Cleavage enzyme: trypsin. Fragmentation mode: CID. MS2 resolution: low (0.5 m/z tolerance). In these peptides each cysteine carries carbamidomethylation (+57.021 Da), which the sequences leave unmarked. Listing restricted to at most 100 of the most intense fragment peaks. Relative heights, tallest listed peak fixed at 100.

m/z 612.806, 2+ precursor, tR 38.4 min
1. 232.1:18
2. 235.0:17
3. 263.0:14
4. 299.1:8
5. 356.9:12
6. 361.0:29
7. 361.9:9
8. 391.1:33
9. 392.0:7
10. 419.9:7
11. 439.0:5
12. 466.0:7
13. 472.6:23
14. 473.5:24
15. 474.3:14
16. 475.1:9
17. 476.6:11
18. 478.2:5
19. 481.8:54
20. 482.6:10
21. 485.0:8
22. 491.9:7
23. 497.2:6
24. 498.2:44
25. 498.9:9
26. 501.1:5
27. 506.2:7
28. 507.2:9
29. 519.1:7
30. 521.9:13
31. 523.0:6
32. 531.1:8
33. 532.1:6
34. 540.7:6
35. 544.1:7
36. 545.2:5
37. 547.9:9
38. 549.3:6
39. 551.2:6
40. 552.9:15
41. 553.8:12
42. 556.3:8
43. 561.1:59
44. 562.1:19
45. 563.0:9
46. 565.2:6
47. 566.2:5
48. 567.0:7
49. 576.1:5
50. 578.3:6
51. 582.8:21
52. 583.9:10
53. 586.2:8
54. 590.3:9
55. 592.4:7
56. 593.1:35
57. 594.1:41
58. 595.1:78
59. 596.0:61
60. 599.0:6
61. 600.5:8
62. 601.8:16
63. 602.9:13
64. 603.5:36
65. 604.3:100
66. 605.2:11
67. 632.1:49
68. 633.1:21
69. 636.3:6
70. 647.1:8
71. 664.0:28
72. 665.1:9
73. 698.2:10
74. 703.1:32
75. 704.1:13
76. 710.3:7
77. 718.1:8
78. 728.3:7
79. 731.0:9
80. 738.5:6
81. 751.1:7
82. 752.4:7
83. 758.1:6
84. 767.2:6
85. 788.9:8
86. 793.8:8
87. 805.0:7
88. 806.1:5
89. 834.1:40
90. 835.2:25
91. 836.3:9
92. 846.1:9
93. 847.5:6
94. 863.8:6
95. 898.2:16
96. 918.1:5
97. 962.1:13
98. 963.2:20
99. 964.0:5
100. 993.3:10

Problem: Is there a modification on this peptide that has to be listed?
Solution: Modifications to report: none.

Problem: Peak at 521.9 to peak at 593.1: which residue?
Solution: Delta = 71.2; match: alanine (A) (residue mass 71.0).

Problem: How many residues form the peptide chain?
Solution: 11 residues long.

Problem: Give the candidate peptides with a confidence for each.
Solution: YVQMAASLEGR
Confidence in the match: 99%

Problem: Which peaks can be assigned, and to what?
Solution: {"232.1": "y2", "235.0": "a2", "263.0": "b2", "361.0": "y3", "361.9": "y3 isotope", "391.1": "b3", "392.0": "b3 isotope", "474.3": "y4", "481.8": "y9^2+", "521.9": "b4", "523.0": "b4 isotope", "531.1": "y10^2+", "544.1": "y5-NH3", "561.1": "y5", "562.1": "y5 isotope", "576.1": "b5-NH3", "593.1": "b5", "603.5": "prec-H2O^2+", "632.1": "y6", "633.1": "y6 isotope", "647.1": "b6-NH3", "664.0": "b6", "665.1": "b6 isotope", "703.1": "y7", "704.1": "y7 isotope", "751.1": "b7", "834.1": "y8", "835.2": "y8 isotope", "962.1": "y9", "993.3": "b9"}

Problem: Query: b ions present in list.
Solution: b2, b3, b4, b5, b6, b7 and b9.

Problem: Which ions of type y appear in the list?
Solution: y2, y3, y4, y5, y6, y7, y8, y9 and y10.